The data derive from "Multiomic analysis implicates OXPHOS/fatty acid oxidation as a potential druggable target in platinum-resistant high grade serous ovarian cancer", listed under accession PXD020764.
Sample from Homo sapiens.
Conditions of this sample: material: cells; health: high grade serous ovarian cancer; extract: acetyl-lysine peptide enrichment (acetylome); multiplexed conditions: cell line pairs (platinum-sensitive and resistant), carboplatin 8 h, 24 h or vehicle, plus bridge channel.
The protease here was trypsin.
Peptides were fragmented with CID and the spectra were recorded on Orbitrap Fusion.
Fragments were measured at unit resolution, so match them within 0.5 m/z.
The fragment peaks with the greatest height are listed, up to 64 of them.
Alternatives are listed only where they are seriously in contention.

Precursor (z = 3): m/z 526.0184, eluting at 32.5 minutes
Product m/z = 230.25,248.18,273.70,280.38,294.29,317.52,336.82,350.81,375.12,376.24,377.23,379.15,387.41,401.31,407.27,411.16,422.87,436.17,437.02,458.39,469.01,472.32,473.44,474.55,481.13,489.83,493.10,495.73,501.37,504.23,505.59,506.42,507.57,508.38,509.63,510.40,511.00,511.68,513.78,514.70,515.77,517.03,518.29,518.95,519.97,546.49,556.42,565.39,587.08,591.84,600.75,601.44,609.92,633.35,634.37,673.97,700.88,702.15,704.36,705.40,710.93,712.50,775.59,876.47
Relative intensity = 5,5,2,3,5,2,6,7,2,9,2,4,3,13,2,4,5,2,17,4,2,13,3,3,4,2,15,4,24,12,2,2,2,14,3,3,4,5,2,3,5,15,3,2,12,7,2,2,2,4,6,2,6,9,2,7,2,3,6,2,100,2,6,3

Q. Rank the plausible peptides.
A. (+229.16)-K(+229.16)ITAASK(+42.01)K(+229.16), 0.99

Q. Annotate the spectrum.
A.
y1: 376.24
y1 13C: 377.23
b3++ or b7+++: 401.31
b4++: 437.02
b5++: 472.32
b6++: 515.77
precursor-H2O+++: 519.97
y2: 546.49
y3: 633.35
y3 13C: 634.37
y4: 704.36
y4 13C: 705.40
y5: 775.59
y6: 876.47

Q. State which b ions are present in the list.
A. b4, b5 and b6.